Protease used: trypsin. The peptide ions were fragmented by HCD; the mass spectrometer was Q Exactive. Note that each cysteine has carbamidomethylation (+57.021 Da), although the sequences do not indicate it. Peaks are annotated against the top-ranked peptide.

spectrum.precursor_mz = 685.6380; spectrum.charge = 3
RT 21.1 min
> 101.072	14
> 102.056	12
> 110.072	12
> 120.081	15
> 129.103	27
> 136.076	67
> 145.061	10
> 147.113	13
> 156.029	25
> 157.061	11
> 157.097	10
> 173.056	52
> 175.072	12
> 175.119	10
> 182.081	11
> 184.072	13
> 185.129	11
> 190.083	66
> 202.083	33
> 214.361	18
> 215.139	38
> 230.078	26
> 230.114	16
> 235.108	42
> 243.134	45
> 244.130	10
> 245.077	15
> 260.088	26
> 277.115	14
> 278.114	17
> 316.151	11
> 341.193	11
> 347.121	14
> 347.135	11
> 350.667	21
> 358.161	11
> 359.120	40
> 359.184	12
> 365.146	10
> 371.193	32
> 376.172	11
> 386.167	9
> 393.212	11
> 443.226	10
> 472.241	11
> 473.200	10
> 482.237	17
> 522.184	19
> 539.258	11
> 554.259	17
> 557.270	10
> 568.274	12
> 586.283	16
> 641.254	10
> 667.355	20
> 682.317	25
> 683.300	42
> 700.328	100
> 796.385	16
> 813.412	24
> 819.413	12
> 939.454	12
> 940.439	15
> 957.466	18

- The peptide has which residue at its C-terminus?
  G, that is, glycine.

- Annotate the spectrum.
  190.083 y2 | 277.115 y3 | 641.254 y6 | 243.134 b2 | 371.193 b3 | 472.241 b4 | 586.283 b5 | 700.328 b6 | 813.412 b7 | 957.466 b9 | 173.056 y2-NH3 | 260.088 y3-NH3 | 347.121 y4-NH3 | 568.274 b5-H2O | 682.317 b6-H2O | 683.300 b6-NH3 | 796.385 b7-NH3 | 939.454 b9-H2O | 940.439 b9-NH3 | 215.139 a2 | 129.103 GV-CO internal | 145.061 SG internal | 157.061 SS-H2O internal | 157.097 GV internal | 175.072 SS internal | 184.072 NS-H2O internal | 202.083 NS internal | 230.078 ND internal | 230.114 QT internal | 244.130 SGV internal | 245.077 DE internal | 278.114 YN internal | 347.135 YNS-H2O internal | 359.120 NDE internal | 365.146 YNS internal | 386.167 GVND internal | 443.226 TNNI internal | 473.200 EQTN internal | 522.184 NDEY internal | 101.072 immonium Q | 102.056 immonium E | 136.076 immonium Y

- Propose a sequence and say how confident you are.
  LEQTNNISGVNDEYNSSNG (almost certain, 99%)

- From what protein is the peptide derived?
  Fimbrial biogenesis and twitching motility protein PilF (lpg1546, Q5ZV94), residues 242 to 260.